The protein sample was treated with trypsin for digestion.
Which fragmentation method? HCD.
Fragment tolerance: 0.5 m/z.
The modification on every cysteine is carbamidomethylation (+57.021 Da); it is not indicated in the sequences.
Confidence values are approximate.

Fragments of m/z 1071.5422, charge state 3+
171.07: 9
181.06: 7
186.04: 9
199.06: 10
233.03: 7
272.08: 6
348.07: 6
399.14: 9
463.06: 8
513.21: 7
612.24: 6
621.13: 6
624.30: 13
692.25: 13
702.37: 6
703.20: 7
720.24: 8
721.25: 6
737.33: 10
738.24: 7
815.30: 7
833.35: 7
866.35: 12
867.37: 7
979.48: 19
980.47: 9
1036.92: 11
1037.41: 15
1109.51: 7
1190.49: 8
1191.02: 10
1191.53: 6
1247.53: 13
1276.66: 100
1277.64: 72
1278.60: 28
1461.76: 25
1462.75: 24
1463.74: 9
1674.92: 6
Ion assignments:
171.07: a2
181.06: b2-H2O
199.06: b2
272.08: y2-NH3
621.13: b6
624.30: y5
692.25: a7
702.37: b7-H2O
720.24: b7
737.33: y6
815.30: b8-H2O
833.35: b8
866.35: y7
979.48: y8
980.47: y8+i
1037.41: y19^2
1191.02: y22^2
1247.53: y23^2
1276.66: y11
1277.64: y11+i
1461.76: y13
1674.92: y15
Suggested sequence: TPYSDGVLYGSPTAENVGKPTVIEITAYNR
Posterior probability: 99%
Modified residues: none
Molecular formula: C143H222N36O48
Explained intensity: 69%
Bond coverage: 12 of 29
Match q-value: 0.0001
Order not shown by the fragments: T1-P2, Y3-G6, Y9-S11, P12-E15, N16-V17, G18-K19, P20-V22, T26-R30